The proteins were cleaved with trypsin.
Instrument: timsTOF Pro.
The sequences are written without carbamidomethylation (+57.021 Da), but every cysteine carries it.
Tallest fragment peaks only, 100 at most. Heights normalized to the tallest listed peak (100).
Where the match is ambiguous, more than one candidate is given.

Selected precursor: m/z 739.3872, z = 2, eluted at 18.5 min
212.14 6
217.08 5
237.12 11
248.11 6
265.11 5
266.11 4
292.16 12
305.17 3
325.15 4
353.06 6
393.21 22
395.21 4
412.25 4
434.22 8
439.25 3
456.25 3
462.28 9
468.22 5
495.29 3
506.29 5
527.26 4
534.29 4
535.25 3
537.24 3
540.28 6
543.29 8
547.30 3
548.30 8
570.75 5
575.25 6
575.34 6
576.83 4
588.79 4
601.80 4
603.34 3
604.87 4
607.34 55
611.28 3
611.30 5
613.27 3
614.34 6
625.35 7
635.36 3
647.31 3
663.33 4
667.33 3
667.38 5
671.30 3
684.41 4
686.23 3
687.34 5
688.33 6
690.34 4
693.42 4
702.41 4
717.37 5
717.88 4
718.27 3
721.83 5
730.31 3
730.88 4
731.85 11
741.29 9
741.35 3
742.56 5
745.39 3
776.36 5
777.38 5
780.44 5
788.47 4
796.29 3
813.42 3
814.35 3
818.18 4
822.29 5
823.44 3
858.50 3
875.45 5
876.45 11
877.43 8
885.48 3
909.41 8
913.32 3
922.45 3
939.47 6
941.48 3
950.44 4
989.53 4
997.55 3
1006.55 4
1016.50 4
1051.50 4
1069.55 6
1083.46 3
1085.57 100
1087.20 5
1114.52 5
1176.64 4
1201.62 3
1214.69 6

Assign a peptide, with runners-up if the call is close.
TYKPLVNDISEAK (high, 99%)

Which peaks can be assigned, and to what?
y4: 434.22
y5: 547.30
y7: 776.36
y8: 875.45
y10: 1085.57
y10++: 543.29
y11++: 607.34
b2: 265.11
b3: 393.21
b5: 603.34
b6: 702.41
y10-H2O++: 534.29
b6-H2O: 684.41
a2: 237.12
p-NH3++: 730.88

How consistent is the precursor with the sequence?
The mass error is -15.3 ppm, as the calculated m/z is 739.3985.